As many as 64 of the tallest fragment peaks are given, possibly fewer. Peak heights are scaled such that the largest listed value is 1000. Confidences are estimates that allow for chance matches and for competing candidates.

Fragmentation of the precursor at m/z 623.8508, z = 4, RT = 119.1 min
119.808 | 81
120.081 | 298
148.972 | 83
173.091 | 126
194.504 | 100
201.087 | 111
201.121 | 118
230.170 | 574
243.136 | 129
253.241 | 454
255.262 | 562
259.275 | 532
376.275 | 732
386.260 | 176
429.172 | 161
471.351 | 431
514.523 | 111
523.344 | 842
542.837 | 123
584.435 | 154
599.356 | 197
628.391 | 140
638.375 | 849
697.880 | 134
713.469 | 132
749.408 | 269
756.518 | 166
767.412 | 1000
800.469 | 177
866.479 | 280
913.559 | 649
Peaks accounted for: 376.28 -> y1 +K[TMT6plex] | 523.34 -> y2 +F | 638.38 -> y3 +D | 767.41 -> y4 +E | 866.48 -> y5 +V | 471.35 -> b2 +LK[TMT6plex] | 584.44 -> b3 +L | 713.47 -> b4 +E | 913.56 -> b6 +AE | 599.36 -> b9^2 +LGN | 749.41 -> y4-H2O | 173.09 -> internal EA-CO | 201.09 -> internal EA | 243.14 -> internal LE | 120.08 -> imm(F) | 230.17 -> whole tag
Candidates, best first:
- LK[TMT6plex]LEAELGNMQGLVEDFK[TMT6plex] [99%]
Modifications: a TMT 6/10/11-plex tag on K2 and a TMT 6/10/11-plex tag on K18 | Calculated mass: 2491.3762 Da | Organism: Mus musculus | Neutral mass: 2491.374 Da | Order not shown by the fragments: L1-K2, A5-E6, L7-N9, M10-L13

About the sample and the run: Sample organism: Mus musculus. Sample conditions: material: small intestinal organoids. Proteolytic enzyme: trypsin. Instrument of acquisition: Orbitrap Exploris 480.